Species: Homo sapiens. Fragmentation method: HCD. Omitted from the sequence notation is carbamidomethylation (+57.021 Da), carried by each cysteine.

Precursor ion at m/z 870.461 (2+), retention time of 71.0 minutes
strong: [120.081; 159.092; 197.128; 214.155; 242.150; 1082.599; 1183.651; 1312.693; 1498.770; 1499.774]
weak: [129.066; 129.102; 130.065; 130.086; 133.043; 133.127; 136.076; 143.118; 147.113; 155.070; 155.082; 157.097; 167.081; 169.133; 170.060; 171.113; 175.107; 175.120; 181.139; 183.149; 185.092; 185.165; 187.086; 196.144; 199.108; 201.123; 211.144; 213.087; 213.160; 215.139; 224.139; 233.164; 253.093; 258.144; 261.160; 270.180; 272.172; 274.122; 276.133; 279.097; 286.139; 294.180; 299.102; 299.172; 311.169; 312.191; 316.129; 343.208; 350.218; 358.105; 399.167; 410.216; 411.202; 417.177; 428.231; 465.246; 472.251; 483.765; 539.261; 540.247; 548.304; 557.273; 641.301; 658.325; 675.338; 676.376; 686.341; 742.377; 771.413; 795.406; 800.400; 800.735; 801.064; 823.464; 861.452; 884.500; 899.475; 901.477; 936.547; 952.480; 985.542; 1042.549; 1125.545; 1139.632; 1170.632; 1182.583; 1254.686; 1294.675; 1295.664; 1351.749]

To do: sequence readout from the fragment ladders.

Precursor m/z 870.461 at 2+ works out to 1738.907 Da neutral mass.

y ions read from the C-terminal end; the starting point is water plus a proton (19.018):
y1 175.120: +156.102 = R
y2 272.172: +97.052 = P
y3 343.208: +71.036 = A
y4 472.251: +129.043 = E
y6 771.413: +299.162 = possibly L/I + W (order not shown)
y7 884.500: +113.087 = L/I
y8 985.542: +101.042 = T
y10 1183.651: +198.109 = possibly P + T (order not shown)
y11 1312.693: +129.042 = E
y12 1498.770: +186.077 = W
Delta mass, final y ion to intact peptide (MH+): 241.14 = possibly L/I + Q (order not shown)

b series from the N-terminal end, starting value H+ (1.007):
b2 242.150: +241.143 = possibly L/I + Q (order not shown)
b3 428.231: +186.081 = W
b4 557.273: +129.042 = E
b5 658.325: +101.052 = T
b ion 1082.599: +424.274 = a gap that this step does not resolve

The complement of y 985.542 lies 97.05 from b 658.325: P
The complement of y 771.413 lies 113.09 from b 1082.599: L/I
The complement of y 472.251 lies 186.07 from b 1082.599: W

From these steps alone: <gap 241.143>WETPTLLWEAPR. Read L as L or I.

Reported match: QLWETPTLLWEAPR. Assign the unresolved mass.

241.143: QL, 241.143 by calculation
Calculated mass 1738.904 Da; observed 1738.907 Da.

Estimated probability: 99%
Marked peaks:
159.09	Imm-W
171.11	int(TP-CO)
175.12	y1+
197.13	int(TL-H2O)
199.11	int(TP)
214.16	a2+
215.14	int(TL)
224.14	b2-H2O+
242.15	b2+
272.17	y2+
294.18	int(PTL-H2O)
312.19	int(PTL)
316.13	int(WE)
343.21	y3+
399.17	int(WET-H2O)
410.22	b3-H2O+
411.20	b3-NH3+
417.18	int(WET)
428.23	b3+
472.25	y4+
539.26	b4-H2O+
540.25	b4-NH3+
557.27	b4+
641.30	b5-NH3+
658.33	b5+
771.41	y6+
861.45	prec-H2O++
884.50	y7+
952.48	b8-NH3+
985.54	y8+
1082.60	b9+
1183.65	y10+
1294.68	y11-H2O+
1295.66	y11-NH3+
1312.69	y11+
1498.77	y12+
1499.77	y12+ M+1